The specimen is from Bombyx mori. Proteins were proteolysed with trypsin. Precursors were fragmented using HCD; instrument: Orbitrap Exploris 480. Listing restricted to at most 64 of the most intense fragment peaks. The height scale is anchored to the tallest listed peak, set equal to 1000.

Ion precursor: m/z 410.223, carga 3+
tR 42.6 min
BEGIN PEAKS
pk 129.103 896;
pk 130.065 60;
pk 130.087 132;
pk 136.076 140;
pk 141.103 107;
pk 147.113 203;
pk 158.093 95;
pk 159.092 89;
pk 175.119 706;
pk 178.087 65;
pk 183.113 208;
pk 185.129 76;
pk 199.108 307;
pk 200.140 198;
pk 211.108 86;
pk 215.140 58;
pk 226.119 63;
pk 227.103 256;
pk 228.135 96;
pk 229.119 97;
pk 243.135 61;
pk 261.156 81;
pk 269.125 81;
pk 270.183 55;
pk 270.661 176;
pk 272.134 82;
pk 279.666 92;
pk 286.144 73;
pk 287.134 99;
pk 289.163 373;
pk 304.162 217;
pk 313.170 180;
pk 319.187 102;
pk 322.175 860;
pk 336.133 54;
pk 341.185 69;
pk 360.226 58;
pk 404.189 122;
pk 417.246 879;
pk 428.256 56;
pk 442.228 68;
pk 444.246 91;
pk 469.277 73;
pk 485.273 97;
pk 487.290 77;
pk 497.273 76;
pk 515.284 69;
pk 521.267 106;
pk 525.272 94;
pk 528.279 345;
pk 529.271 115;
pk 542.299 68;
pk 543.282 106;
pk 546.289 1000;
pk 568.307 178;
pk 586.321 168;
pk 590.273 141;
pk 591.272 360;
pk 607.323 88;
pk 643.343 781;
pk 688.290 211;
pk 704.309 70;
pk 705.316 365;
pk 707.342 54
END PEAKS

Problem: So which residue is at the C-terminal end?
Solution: R = arginine.

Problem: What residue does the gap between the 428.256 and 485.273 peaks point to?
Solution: Taking the difference yields 57.017, in agreement with glycine (G), residue mass 57.021.

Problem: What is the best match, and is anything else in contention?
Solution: AKLDGTPELER
Probability correct: 0.99
Competing matches: nothing close

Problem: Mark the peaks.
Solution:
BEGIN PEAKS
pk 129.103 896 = n/a;
pk 130.065 60 = n/a;
pk 130.087 132 = n/a;
pk 136.076 140 = n/a;
pk 141.103 107 = n/a;
pk 147.113 203 = n/a;
pk 158.093 95 = y1-NH3+;
pk 159.092 89 = n/a;
pk 175.119 706 = y1+;
pk 178.087 65 = n/a;
pk 183.113 208 = b2-NH3+;
pk 185.129 76 = n/a;
pk 199.108 307 = int(TP);
pk 200.140 198 = b2+;
pk 211.108 86 = n/a;
pk 215.140 58 = int(EL-CO);
pk 226.119 63 = n/a;
pk 227.103 256 = int(PE);
pk 228.135 96 = n/a;
pk 229.119 97 = int(LD);
pk 243.135 61 = int(EL);
pk 261.156 81 = n/a;
pk 269.125 81 = n/a;
pk 270.183 55 = n/a;
pk 270.661 176 = n/a;
pk 272.134 82 = n/a;
pk 279.666 92 = n/a;
pk 286.144 73 = n/a;
pk 287.134 99 = y2-NH3+;
pk 289.163 373 = n/a;
pk 304.162 217 = y2+;
pk 313.170 180 = y5-H2O++;
pk 319.187 102 = n/a;
pk 322.175 860 = y5++;
pk 336.133 54 = n/a;
pk 341.185 69 = n/a;
pk 360.226 58 = n/a;
pk 404.189 122 = n/a;
pk 417.246 879 = y3+;
pk 428.256 56 = b4+;
pk 442.228 68 = n/a;
pk 444.246 91 = n/a;
pk 469.277 73 = n/a;
pk 485.273 97 = b5+;
pk 487.290 77 = n/a;
pk 497.273 76 = n/a;
pk 515.284 69 = n/a;
pk 521.267 106 = n/a;
pk 525.272 94 = n/a;
pk 528.279 345 = y4-H2O+;
pk 529.271 115 = n/a;
pk 542.299 68 = n/a;
pk 543.282 106 = n/a;
pk 546.289 1000 = y4+;
pk 568.307 178 = b6-H2O+;
pk 586.321 168 = b6+;
pk 590.273 141 = n/a;
pk 591.272 360 = n/a;
pk 607.323 88 = n/a;
pk 643.343 781 = y5+;
pk 688.290 211 = n/a;
pk 704.309 70 = n/a;
pk 705.316 365 = n/a;
pk 707.342 54 = n/a
END PEAKS

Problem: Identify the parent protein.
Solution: Isocitrate dehydrogenase [NADP] (100101164, Q1HQ47), residues 367 to 377; the same sequence is also encoded elsewhere (other genes: 1).

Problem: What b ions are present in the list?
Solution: b2, b4, b5 and b6.